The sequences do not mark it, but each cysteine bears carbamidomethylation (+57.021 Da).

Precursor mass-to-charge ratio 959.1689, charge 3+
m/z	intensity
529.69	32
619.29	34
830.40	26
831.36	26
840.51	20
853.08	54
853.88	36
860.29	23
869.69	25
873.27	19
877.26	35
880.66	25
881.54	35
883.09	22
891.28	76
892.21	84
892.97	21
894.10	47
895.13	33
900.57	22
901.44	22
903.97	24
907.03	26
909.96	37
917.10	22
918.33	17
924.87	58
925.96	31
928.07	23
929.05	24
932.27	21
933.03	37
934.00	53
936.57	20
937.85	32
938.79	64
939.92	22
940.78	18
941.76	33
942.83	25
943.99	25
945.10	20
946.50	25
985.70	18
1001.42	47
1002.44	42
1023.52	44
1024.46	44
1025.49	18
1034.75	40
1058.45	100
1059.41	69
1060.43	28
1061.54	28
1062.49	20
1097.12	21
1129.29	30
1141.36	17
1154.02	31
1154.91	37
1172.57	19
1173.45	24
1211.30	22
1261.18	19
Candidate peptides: no confident match
Observed mass: 2874.485 Da

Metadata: The enzyme used for digestion was trypsin. Peptides were fragmented with CID. Fragment m/z values are accurate only to about 0.5.